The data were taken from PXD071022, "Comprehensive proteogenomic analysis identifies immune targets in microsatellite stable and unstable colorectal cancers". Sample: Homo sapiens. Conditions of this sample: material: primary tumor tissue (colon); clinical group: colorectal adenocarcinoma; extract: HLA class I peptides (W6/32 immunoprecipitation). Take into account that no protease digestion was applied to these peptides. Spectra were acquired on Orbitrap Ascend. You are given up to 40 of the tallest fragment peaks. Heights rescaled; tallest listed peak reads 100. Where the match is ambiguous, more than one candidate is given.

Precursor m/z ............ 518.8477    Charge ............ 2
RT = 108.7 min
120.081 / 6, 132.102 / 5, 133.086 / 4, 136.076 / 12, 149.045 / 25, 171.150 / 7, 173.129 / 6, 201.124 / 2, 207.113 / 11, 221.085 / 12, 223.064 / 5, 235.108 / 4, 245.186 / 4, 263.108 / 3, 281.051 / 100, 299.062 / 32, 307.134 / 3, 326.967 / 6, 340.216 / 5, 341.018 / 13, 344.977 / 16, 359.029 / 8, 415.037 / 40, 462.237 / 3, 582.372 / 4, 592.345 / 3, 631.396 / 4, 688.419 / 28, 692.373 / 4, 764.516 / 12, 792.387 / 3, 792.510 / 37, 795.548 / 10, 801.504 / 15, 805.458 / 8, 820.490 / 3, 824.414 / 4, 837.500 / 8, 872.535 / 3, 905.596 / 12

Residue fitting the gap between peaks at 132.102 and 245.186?
With a residue mass of 113.084, leucine or isoleucine (L/I) matches the gap of 113.084.

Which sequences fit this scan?
  IQARLPLLL | 99%

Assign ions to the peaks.
132.102 y1, 245.186 y2, 340.216 b6(2+), 582.372 b5, 764.516 a7, 792.510 b7, 795.548 y7, 905.596 b8

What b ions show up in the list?
b5, b6, b7 and b8.